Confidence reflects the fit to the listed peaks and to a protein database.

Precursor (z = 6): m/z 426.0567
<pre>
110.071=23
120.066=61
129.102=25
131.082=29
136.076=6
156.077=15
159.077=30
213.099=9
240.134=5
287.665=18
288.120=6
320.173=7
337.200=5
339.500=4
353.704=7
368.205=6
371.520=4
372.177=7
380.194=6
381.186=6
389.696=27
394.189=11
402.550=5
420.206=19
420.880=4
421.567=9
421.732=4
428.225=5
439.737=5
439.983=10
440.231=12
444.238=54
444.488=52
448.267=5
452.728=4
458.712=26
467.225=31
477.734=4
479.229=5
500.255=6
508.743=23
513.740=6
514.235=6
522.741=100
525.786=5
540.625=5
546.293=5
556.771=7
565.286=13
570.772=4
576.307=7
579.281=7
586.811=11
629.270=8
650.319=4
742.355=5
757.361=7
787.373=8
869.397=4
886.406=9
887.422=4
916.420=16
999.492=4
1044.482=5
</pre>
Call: RYKSQDPRNPHNDRFVLSKGH
Estimated confidence: 90%
Runners-up: none in contention
Formula: C110H171N39O32
Precursor mass error: +0.5 ppm
Explained intensity: 13%
Bonds covered: 7 of 20
Organism: Homo sapiens
Order not fixed by the main ion series: R1-Y2, S4-D6, P7-H11, N12-L17, S18-K19
Peak identities: 156.077 = y1, 213.099 = y2, 428.225 = y4, 586.811 = y10 2+, 320.173 = b2, 448.267 = b3, 389.696 = b6 2+, 381.186 = b6-NH3 2+, 110.071 = H immonium, 136.076 = Y immonium

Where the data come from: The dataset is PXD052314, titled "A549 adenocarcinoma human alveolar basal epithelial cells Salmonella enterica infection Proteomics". Species listed for the study: Escherichia coli and Homo sapiens. Sample conditions: strain: A549; material: cells. These are peptides measured without any protease digest. Instrument used: Orbitrap Exploris 480. Fragmentation used: HCD.